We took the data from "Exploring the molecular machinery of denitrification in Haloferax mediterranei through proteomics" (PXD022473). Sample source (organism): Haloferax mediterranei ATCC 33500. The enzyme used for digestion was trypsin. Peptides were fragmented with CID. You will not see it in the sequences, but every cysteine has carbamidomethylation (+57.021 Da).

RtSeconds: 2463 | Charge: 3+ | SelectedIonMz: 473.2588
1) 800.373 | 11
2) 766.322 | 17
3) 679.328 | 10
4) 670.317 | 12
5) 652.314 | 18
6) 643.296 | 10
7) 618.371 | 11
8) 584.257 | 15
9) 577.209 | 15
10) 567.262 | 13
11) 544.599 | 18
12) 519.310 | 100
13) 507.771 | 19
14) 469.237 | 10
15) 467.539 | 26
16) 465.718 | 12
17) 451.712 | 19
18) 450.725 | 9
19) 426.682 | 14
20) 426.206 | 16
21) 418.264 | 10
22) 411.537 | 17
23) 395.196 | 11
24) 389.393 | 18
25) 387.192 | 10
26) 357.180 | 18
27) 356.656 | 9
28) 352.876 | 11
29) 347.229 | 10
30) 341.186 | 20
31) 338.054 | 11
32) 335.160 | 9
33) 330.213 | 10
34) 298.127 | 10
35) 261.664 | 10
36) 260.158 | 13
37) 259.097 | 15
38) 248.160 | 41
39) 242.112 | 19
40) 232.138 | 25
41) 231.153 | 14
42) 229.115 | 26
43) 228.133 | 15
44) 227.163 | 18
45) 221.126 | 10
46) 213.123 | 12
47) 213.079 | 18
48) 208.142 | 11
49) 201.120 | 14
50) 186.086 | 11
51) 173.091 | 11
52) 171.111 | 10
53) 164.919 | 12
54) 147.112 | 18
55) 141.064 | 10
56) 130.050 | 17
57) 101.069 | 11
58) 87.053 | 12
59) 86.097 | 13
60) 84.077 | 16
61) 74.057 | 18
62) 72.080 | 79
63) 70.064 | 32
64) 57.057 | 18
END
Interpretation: GASK(+43.01)VEANVTAVTK, about even or (+43.01)-GASKVEANVTAVTK, less likely
These differ only in where the modification sits.
Source protein: Small ribosomal subunit protein eS1 (rps3AR, I3R3R3); Protein positions: 96-109; Observed mass: 1416.755 Da
Explained peaks, taking the likeliest candidate:
519.310 → y5
72.080 → Imm-V
248.160 → y2
507.771 → y10-NH3++
147.112 → y1
201.120 → y4-NH3++
260.158 → y5++
618.371 → y6
101.069 → a2
800.373 → b8
418.264 → y4
469.237 → b5-NH3
347.229 → y3
387.192 → b4
335.160 → b7-NH3++